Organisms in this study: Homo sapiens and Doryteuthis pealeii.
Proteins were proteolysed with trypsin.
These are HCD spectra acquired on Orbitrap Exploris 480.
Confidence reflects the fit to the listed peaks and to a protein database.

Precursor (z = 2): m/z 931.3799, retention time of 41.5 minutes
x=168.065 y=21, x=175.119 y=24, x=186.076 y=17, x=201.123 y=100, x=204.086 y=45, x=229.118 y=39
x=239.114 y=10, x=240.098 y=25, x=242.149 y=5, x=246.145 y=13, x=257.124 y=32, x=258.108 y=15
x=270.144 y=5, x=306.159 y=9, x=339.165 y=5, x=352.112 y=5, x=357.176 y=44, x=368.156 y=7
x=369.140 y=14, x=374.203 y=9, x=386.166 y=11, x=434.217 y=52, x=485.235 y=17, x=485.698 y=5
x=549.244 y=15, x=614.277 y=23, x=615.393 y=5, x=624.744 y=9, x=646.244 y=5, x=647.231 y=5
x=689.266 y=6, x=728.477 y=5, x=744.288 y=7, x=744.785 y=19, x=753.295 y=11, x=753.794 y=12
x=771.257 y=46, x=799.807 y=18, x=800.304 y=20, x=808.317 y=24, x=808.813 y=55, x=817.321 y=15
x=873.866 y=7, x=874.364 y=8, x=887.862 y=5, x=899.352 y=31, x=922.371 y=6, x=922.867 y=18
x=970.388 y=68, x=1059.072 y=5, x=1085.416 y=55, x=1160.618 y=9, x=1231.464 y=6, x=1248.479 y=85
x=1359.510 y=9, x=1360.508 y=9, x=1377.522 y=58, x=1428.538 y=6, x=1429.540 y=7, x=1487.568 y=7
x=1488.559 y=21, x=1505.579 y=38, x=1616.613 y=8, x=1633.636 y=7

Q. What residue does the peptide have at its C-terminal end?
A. Arginine [R].

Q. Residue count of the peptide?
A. It contains 14 residues.

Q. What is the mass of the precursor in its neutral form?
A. 1860.745 Da = 2 × (m/z − 1.00728).

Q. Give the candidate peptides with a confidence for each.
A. DIQQEYDAKC(+119.00)DQMR
Certainty: probable
Next best: none

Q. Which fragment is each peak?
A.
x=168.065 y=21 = ?, x=175.119 y=24 = y1, x=186.076 y=17 = ?, x=201.123 y=100 = a2, x=204.086 y=45 = ?, x=229.118 y=39 = b2
x=239.114 y=10 = ?, x=240.098 y=25 = int QE-H2O, x=242.149 y=5 = int IQ, x=246.145 y=13 = ?, x=257.124 y=32 = int QQ, x=258.108 y=15 = int QE
x=270.144 y=5 = ?, x=306.159 y=9 = y2, x=339.165 y=5 = b3-H2O, x=352.112 y=5 = ?, x=357.176 y=44 = b3, x=368.156 y=7 = int QQE-H2O
x=369.140 y=14 = ?, x=374.203 y=9 = ?, x=386.166 y=11 = int QQE, x=434.217 y=52 = y3, x=485.235 y=17 = b4, x=485.698 y=5 = y7 2+
x=549.244 y=15 = y4, x=614.277 y=23 = b5, x=615.393 y=5 = ?, x=624.744 y=9 = y9 2+, x=646.244 y=5 = ?, x=647.231 y=5 = ?
x=689.266 y=6 = y10 2+, x=728.477 y=5 = ?, x=744.288 y=7 = y11-H2O 2+, x=744.785 y=19 = y11-NH3 2+, x=753.295 y=11 = y11 2+, x=753.794 y=12 = y11 2+ M+1
x=771.257 y=46 = y5, x=799.807 y=18 = ?, x=800.304 y=20 = ?, x=808.317 y=24 = y12-H2O 2+, x=808.813 y=55 = y12-NH3 2+, x=817.321 y=15 = y12 2+
x=873.866 y=7 = y13 2+, x=874.364 y=8 = b7-H2O, x=887.862 y=5 = ?, x=899.352 y=31 = y6, x=922.371 y=6 = precursor-H2O 2+, x=922.867 y=18 = precursor-NH3 2+
x=970.388 y=68 = y7, x=1059.072 y=5 = ?, x=1085.416 y=55 = y8, x=1160.618 y=9 = ?, x=1231.464 y=6 = y9-NH3, x=1248.479 y=85 = y9
x=1359.510 y=9 = y10-H2O, x=1360.508 y=9 = y10-H2O M+1, x=1377.522 y=58 = y10, x=1428.538 y=6 = b11, x=1429.540 y=7 = b11 M+1, x=1487.568 y=7 = y11-H2O
x=1488.559 y=21 = y11-NH3, x=1505.579 y=38 = y11, x=1616.613 y=8 = y12-NH3, x=1633.636 y=7 = y12

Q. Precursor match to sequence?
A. Calculation gives m/z 931.3793, hence an error of +0.6 ppm.